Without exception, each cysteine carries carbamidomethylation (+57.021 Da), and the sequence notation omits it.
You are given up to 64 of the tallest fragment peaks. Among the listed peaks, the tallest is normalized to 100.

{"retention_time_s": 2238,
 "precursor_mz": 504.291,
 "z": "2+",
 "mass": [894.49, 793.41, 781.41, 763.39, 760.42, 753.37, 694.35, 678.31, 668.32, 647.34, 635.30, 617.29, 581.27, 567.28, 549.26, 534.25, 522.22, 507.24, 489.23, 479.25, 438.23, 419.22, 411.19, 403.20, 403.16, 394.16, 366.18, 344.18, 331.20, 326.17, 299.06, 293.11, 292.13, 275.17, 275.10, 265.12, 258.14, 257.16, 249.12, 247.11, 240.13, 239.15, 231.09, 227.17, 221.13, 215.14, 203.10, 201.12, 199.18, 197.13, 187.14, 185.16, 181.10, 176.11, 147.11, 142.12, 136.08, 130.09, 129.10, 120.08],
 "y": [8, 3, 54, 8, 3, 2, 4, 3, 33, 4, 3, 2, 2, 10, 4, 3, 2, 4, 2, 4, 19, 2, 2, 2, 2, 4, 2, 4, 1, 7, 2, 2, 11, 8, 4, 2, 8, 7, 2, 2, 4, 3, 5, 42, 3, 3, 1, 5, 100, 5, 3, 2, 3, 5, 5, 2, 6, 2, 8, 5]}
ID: LLLTEYQK
Certainty: 0.99
Modifications: none
Elemental formula: C47H78N10O14
Calculated monoisotopic mass: 1006.5699 Da
Explained intensity: 82%
Bonds covered: 7 of 7
Taxon: Homo sapiens
Neutral mass: 1006.567 Da
Ion assignments: y1-H2O = 129.10 | y1-NH3 = 130.09 | imm. Y = 136.08 | y1 = 147.11 | internal-LT-CO = 187.14 | internal-LT-H2O = 197.13 | a2 = 199.18 | internal-TE-CO = 203.10 | internal-LT = 215.14 | b2 = 227.17 | internal-TE = 231.09 | y2-H2O = 257.16 | y2-NH3 = 258.14 | internal-EY-CO = 265.12 | internal-EY-H2O = 275.10 | y2 = 275.17 | internal-YQ = 292.13 | internal-EY = 293.11 | internal-LTE-H2O = 326.17 | internal-LTE = 344.18 | internal-TEY = 394.16 | y3 = 438.23 | internal-LTEY = 507.24 | internal-TEYQ = 522.22 | y4-H2O = 549.26 | y4 = 567.28 | y5 = 668.32 | y6-H2O = 763.39 | y6 = 781.41 | y7 = 894.49

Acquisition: Organism: Homo sapiens. MS/MS fragmentation: HCD.